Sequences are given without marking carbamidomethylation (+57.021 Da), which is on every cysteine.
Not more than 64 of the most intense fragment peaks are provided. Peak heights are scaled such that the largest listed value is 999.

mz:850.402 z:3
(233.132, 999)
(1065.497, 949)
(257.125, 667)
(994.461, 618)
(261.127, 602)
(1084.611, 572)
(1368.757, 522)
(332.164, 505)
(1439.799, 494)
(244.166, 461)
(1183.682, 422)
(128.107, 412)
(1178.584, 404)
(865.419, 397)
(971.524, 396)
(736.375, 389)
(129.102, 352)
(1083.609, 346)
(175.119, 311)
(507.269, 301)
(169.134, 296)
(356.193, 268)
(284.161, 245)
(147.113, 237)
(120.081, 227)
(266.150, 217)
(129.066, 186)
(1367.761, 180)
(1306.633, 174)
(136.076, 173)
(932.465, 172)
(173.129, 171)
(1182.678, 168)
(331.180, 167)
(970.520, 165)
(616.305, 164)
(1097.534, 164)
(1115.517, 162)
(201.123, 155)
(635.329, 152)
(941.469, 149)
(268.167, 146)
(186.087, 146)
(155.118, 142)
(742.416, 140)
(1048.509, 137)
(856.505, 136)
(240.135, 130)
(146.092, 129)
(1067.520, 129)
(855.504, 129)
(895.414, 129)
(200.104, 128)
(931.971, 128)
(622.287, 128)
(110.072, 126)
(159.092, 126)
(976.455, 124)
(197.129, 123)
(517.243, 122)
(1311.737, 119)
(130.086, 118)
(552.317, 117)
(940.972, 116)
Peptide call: [+42.0106]-LQEDKEQMAQQLAEETQGFQR
Chance of being right: 85%
Other contenders: other, 15%
Elemental formula: C106H169N31O40S | Calculated mass: 2548.1864 Da | Intensity explained: 32% | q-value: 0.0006 | Source protein: Plectin (PLEC, Q15149) | Protein positions: 2483-2503 | Order taken from the database: L1-Q2, E3-A9, G18-Q20
Annotated peaks: 120.081 (F immonium), 128.107 (a_1), 175.119 (y_1), 266.150 (b_2-H2O), 284.161 (b_2), 507.269 (y_4), 517.243 (internal KEQM), 622.287 (b_10(2+)), 635.329 (y_5), 736.375 (y_6), 865.419 (y_7), 895.414 (b_7-H2O), 976.455 (y_8-H2O), 994.461 (y_8), 1065.497 (y_9), 1115.517 (b_9), 1178.584 (y_10), 1306.633 (y_11)

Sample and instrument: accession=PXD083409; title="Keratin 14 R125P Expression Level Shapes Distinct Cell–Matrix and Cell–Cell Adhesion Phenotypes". This sample is of Homo sapiens origin. Sample details: material: integrin adhesion complexes from keratinocytes; time: 72 h culture; extract: DTBP-crosslinked integrin adhesion complex isolation, in-gel trypsin digestion. Enzyme used for proteolysis: trypsin. Note that the instrument was Q Exactive HF.